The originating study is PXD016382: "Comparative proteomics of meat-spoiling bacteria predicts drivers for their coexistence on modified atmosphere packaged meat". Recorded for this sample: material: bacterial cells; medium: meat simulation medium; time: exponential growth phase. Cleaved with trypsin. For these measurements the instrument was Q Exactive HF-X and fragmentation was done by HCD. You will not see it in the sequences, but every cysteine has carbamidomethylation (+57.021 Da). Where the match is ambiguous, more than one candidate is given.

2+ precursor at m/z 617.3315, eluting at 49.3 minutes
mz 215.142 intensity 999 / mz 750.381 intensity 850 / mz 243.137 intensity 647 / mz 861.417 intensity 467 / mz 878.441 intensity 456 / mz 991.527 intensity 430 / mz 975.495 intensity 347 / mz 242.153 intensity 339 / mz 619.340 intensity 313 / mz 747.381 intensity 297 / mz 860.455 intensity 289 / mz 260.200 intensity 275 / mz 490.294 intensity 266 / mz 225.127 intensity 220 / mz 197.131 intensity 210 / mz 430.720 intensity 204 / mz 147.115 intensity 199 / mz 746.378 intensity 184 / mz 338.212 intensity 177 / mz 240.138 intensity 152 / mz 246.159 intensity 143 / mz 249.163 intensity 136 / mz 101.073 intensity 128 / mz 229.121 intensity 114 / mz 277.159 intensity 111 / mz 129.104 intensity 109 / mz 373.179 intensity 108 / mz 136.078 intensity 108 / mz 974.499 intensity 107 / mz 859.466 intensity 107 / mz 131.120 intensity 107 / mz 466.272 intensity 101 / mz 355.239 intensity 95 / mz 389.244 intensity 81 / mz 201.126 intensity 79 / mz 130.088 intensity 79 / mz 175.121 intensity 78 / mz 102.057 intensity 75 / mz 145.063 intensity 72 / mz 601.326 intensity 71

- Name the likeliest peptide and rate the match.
  ELLQMETELK
Match probability: 0.99

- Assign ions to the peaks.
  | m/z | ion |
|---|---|
| 147.12 | y1 +K |
| 260.20 | y2 +L |
| 389.24 | y3 +E |
| 490.29 | y4 +T |
| 619.34 | y5 +E |
| 750.38 | y6 +M |
| 878.44 | y7 +Q |
| 991.53 | y8 +L |
| 243.14 | b2 +EL |
| 129.10 | y1-H2O |
| 130.09 | y1-NH3 |
| 601.33 | y5-H2O |
| 861.42 | y7-NH3 |
| 430.72 | y7-H2O++ |
| 974.50 | y8-NH3 |
| 225.13 | b2-H2O |
| 338.21 | b3-H2O |
| 466.27 | b4-H2O |
| 102.06 | a1 |
| 215.14 | a2 |
| 242.15 | internal-LQ |
| 355.24 | internal-LLQ |
| 101.07 | immonium Q |

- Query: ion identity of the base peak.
  The peak at m/z 215.142 is a2: the first 2 residues (EL), charge 1+, minus CO.

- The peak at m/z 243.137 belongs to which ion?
  m/z 243.137: b2, the first 2 residues (EL), charge 1+.